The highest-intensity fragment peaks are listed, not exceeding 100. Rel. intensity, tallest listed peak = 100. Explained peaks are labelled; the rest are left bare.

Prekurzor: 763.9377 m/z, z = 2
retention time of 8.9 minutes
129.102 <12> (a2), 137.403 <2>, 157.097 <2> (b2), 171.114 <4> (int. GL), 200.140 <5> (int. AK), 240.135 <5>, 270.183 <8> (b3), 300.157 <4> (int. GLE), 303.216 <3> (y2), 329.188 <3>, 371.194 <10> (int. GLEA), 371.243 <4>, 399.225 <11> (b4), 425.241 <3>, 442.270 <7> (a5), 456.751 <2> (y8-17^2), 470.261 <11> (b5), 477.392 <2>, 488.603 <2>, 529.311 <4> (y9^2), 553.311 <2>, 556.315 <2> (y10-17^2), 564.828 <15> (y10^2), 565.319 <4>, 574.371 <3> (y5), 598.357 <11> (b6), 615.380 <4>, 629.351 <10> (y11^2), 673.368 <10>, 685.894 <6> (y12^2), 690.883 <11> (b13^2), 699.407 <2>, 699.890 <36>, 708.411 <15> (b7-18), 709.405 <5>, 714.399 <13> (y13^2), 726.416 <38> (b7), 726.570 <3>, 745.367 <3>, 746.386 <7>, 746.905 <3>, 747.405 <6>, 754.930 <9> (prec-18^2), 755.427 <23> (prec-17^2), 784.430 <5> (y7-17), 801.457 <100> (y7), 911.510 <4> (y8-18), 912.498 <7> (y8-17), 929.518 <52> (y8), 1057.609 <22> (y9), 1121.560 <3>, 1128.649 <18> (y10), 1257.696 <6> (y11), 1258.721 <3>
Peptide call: VGLEAKQP(+15.99)NSAIRK [0.75]

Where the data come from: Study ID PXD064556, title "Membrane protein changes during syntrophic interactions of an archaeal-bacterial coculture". Species listed for the study: Nitratidesulfovibrio vulgaris str. Hildenborough and Methanococcus maripaludis S2. Conditions of this sample: treatment: monoculture; material: whole cells; medium: CCMA medium, anaerobic, 37 °C; time: stationary phase. Enzyme: trypsin. Data were collected with HCD fragmentation on Orbitrap Exploris 480.